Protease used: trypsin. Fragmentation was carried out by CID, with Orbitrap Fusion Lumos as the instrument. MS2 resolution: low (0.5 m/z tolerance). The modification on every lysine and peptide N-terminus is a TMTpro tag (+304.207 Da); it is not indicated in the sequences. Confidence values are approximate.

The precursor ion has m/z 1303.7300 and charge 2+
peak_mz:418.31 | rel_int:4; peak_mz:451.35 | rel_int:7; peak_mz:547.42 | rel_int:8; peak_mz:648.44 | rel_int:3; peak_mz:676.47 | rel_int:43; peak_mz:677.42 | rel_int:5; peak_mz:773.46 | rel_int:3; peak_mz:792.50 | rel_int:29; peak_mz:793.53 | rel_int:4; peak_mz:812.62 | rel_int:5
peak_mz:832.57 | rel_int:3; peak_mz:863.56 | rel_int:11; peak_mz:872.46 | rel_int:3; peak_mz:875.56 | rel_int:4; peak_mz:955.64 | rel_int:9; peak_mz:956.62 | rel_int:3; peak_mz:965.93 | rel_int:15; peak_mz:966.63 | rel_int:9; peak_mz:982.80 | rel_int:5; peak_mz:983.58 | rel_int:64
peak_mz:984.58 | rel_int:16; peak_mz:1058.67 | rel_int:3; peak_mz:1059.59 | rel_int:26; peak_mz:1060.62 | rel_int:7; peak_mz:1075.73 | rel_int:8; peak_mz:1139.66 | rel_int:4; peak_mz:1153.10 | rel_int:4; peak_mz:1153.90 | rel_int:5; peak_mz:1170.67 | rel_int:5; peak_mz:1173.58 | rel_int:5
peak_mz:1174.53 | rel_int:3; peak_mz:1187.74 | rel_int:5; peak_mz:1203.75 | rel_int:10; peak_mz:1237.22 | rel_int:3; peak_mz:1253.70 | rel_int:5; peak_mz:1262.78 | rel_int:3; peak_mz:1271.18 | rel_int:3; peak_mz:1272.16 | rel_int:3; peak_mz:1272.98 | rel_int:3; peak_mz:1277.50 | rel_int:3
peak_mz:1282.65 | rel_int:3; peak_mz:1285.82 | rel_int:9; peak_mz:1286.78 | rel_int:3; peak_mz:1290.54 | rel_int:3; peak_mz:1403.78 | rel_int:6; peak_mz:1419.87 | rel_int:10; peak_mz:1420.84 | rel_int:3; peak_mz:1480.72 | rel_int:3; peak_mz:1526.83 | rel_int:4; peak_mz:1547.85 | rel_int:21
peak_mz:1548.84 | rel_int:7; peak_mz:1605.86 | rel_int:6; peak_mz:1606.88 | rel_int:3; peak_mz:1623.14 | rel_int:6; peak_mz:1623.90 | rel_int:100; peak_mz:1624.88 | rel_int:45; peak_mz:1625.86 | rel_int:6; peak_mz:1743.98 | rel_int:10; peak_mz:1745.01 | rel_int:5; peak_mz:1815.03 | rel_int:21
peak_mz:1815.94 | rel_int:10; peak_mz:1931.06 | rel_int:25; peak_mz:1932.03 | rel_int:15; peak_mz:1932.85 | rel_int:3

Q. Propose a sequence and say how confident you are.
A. IEEPPIPPLEQPVAPEDK [0.99]

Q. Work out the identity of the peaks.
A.
b1	418.31
y1	451.35
b2	547.42
a3	648.44
b3	676.47
b4	773.46
y4	792.50
y4 13C	793.53
y12(2+)	812.62
y5	863.56
a6	955.64
y15(2+)	965.93
b6	983.58
b6 13C	984.58
y7	1059.59
y7 13C	1060.62
y8-17	1170.67
y8	1187.74
a9	1262.78
b10	1419.87
b10 13C	1420.84
y11	1526.83
b11	1547.85
b11 13C	1548.84
y12-18	1605.86
y12	1623.90
y12 13C	1624.88
b13	1743.98
b13 13C	1745.01
b14	1815.03
b14 13C	1815.94
y15	1931.06
y15 13C	1932.03

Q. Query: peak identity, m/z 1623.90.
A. The signal at m/z 1623.90 corresponds to y12, namely the last 12 residues (PPLEQPVAPEDK), charge 1+.

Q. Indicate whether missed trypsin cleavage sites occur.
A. The peptide contains none.

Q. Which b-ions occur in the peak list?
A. b1, b2, b3, b4, b6, b10, b11, b13 and b14.